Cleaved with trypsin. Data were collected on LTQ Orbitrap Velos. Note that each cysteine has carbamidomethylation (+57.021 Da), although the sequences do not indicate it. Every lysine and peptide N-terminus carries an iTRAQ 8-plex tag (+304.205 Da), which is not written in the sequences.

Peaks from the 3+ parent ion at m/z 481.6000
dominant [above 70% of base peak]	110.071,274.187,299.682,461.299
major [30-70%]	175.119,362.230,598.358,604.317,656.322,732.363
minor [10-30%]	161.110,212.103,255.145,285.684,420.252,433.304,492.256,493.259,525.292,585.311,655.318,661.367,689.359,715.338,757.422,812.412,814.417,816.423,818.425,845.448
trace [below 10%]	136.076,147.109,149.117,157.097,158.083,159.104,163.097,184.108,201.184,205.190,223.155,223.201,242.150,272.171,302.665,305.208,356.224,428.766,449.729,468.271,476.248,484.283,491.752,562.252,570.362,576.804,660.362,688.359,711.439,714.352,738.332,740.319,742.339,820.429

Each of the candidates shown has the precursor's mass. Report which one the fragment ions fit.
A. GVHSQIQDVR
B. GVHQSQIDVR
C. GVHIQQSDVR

C
Tally of matched b and y ions: 9 for A, 9 for B and 15 for C.

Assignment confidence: 90%
Fragment ions:
immonium H	110.071
y1	175.119
internal IQ	242.150
y2	274.187
b3^2	299.682
cleaved tag	305.208
b4^2	356.224
b1	362.230
b5^2	420.252
a2	433.304
b2	461.299
y4	476.248
b6^2	484.283
y8^2	491.752
a3	570.362
b8-NH3^2	576.804
b8^2	585.311
b3	598.358
b4	711.439
y6-H2O	714.352
y6-NH3	715.338
y6	732.363
y7	845.448